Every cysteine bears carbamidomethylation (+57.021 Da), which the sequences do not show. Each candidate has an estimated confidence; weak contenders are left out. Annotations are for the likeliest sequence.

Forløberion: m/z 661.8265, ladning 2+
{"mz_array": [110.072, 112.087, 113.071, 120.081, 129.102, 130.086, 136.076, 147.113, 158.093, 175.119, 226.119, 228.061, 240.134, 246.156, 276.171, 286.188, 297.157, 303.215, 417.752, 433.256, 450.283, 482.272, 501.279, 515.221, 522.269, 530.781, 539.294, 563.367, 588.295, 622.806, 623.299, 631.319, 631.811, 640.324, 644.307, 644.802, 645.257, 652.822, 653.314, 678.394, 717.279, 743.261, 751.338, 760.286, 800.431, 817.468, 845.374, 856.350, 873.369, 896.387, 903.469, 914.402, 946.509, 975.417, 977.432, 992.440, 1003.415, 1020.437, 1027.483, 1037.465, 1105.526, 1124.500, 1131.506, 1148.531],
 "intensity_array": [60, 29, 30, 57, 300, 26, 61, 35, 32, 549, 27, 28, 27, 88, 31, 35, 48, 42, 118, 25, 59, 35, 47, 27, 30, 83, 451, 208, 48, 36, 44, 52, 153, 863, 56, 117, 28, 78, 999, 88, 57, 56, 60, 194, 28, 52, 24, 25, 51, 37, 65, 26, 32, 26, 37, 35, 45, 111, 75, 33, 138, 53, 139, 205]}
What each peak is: 175.119 [y1]; 303.215 [y2]; 450.283 [y3]; 563.367 [y4]; 678.394 [y5]; 417.752 [y6++]; 482.272 [y7++]; 645.257 [b5]; 760.286 [b6]; 873.369 [b7]; 1020.437 [b8]; 1148.531 [b9]; 158.093 [y1-NH3]; 286.188 [y2-NH3]; 433.256 [y3-NH3]; 817.468 [y6-NH3]; 946.509 [y7-NH3]; 530.781 [y8-H2O++]; 588.295 [y9-H2O++]; 743.261 [b6-NH3]; 856.350 [b7-NH3]; 1003.415 [b8-NH3]; 1131.506 [b9-NH3]; 845.374 [a7]; 992.440 [a8]; 652.822 [precursor-H2O++]; 653.314 [precursor-NH3++]; 276.171 [int FK]; 112.087 [R-NH3 immonium]; 120.081 [F immonium]
Proposed sequence: (ac)-SDN(deam)ERDIFKR
Confidence: probable
Other possibilities: nothing close
Monoisotopic mass: 1321.6262 Da
Mass error: +9.2 ppm
Bond coverage: 7 of 9
Residues whose order the peaks leave open: S1-N3

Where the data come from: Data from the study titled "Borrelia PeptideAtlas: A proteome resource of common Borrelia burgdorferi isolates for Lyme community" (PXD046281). Sample source (organism): Borreliella burgdorferi. Conditions of this sample: run type: fraction series; strain: B31-5A4; extract: total proteome, high pH reversed-phase fractionation; fraction: fraction 8.